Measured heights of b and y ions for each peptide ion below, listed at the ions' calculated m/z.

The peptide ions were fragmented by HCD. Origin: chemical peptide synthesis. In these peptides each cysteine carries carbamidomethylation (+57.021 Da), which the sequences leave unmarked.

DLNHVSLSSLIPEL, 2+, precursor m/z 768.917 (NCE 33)
132.102 <6> y1
229.118 <4> b2
261.145 <6> y2
358.197 <100> y3
471.281 <3> y4
480.220 <9> b4
579.289 <16> b5
666.321 <6> b6
779.405 <5> b7
866.437 <6> b8
953.469 <5> b9
1066.553 <8> b10
1179.637 <14> b11

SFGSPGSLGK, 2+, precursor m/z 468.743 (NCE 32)
147.113 <3> y1
204.134 <10> y2
235.108 <32> b2
279.666 <8> y6²⁺
292.129 <14> b3
317.218 <11> y3
323.182 <2> y7²⁺
379.161 <2> b4
404.250 <7> y4
461.272 <6> y5
558.325 <93> y6
645.357 <13> y7
702.378 <100> y8
849.446 <2> y9

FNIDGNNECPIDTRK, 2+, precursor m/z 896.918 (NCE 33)
147.113 <1> y1
262.119 <100> b2
303.214 <6> y2
375.203 <7> b3
404.262 <75> y3
490.230 <8> b4
519.289 <23> y4
547.251 <2> b5
566.774 <2> y9²⁺
632.373 <3> y5
652.307 <16> y11²⁺
661.294 <3> b6
709.820 <10> y12²⁺
729.425 <60> y6
766.362 <12> y13²⁺
775.337 <2> b7
823.384 <6> y14²⁺
823.865 <4> b14²⁺
889.456 <29> y7
904.380 <4> b8
1018.499 <14> y8
1064.410 <2> b9
1132.542 <14> y9
1246.584 <7> y10
1303.606 <23> y11
1418.633 <25> y12
1531.717 <6> y13

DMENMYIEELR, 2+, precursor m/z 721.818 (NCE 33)
175.119 <20> y1
247.075 <40> b2
288.203 <33> y2
376.117 <17> b3
417.246 <19> y3
490.160 <13> b4
546.288 <46> y4
621.201 <13> b5
659.372 <64> y5
784.264 <1> b6
822.436 <100> y6
953.476 <38> y7
1067.519 <50> y8
1196.562 <30> y9

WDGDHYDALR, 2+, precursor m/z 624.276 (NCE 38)
175.119 <86> y1
288.203 <9> y2
302.114 <4> b2
359.240 <79> y3
387.698 <46> y6²⁺
445.212 <4> y7²⁺
473.723 <20> y8²⁺
474.267 <56> y4
531.236 <19> y9²⁺
611.221 <3> b5
637.330 <100> y5
774.389 <53> y6
889.416 <6> y7
946.438 <25> y8
960.348 <5> b8
1061.465 <27> y9

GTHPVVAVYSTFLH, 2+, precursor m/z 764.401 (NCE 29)
156.077 <85> y1
269.161 <22> y2
296.135 <100> b3
393.188 <6> b4
416.229 <6> y3
492.257 <15> b5
517.277 <5> y4
591.325 <14> b6
604.309 <11> y5
616.837 <9> y11²⁺
662.362 <10> b7
685.367 <18> y12²⁺
761.430 <11> b8
767.372 <12> y6
866.441 <8> y7
924.494 <6> b9
937.478 <19> y8
1036.546 <16> y9
1112.573 <5> b11
1135.615 <7> y10
1232.667 <79> y11
1259.642 <8> b12
1372.726 <16> b13

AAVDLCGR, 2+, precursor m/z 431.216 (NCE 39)
143.081 <34> b2
175.119 <24> y1
232.140 <13> y2
242.150 <3> b3
392.171 <29> y3
505.255 <88> y4
620.282 <100> y5
719.350 <33> y6
790.388 <5> y7

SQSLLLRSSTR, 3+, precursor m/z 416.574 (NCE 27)
175.119 <2> y1
216.098 <9> b2
360.212 <4> y6²⁺
416.754 <11> y7²⁺
450.231 <1> y4
473.296 <11> y8²⁺
516.812 <100> y9²⁺
580.841 <4> y10²⁺

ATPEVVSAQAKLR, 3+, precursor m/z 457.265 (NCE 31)
173.092 <33> b2
175.119 <12> y1
244.171 <4> y4²⁺
288.203 <14> y2
308.200 <7> y5²⁺
343.719 <7> y6²⁺
387.235 <39> y7²⁺
416.298 <17> y3
436.769 <47> y8²⁺
486.303 <56> y9²⁺
487.335 <42> y4
550.825 <43> y10²⁺
599.351 <37> y11²⁺
615.394 <25> y5
686.431 <21> y6
773.463 <100> y7
872.531 <44> y8
971.600 <22> y9
1100.642 <7> y10

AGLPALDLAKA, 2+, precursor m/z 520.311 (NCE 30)
129.066 <1> b2
218.150 <4> y2
242.150 <8> b3
289.187 <2> y3
399.740 <100> y8²⁺
402.271 <4> y4
456.282 <5> y9²⁺
517.298 <4> y5
630.382 <8> y6
701.419 <8> y7
798.472 <53> y8
968.578 <1> y10

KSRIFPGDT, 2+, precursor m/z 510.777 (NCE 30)
120.066 <64> y1
235.092 <21> y2
316.698 <3> b5²⁺
365.224 <18> b6²⁺
389.167 <56> y4
393.735 <13> b7²⁺
451.248 <100> b8²⁺
485.319 <8> b4
536.235 <8> y5
632.388 <59> b5
786.462 <18> b7
805.420 <15> y7
892.452 <21> y8
901.489 <31> b8

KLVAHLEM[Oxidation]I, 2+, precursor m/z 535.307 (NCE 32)
132.102 <18> y1
242.186 <20> b2
275.179 <12> b5²⁺
279.137 <94> y2
331.721 <16> b6²⁺
341.255 <22> b3
396.242 <70> b7²⁺
408.180 <18> y3
412.292 <18> b4
469.760 <92> b8²⁺
521.264 <18> y4
549.351 <60> b5
658.323 <56> y5
662.435 <44> b6
729.360 <56> y6
791.477 <68> b7
828.428 <100> y7
938.513 <26> b8
941.512 <62> y8

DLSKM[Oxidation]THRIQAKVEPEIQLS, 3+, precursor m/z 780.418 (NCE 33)
106.050 <31> y1
110.071 <20> imm. H
219.134 <71> y2
229.118 <33> b2
316.150 <8> b3
347.193 <17> y3
444.245 <7> b4
589.319 <28> y5
613.819 <10> b10²⁺
649.338 <28> b11²⁺
686.372 <28> y6
713.385 <29> b12²⁺
762.919 <30> b13²⁺
827.441 <100> b14²⁺
875.967 <11> b15²⁺
940.488 <69> b16²⁺
948.504 <22> y16²⁺
997.030 <68> b17²⁺
1061.060 <38> b18²⁺
1226.631 <7> b10
1297.668 <7> b11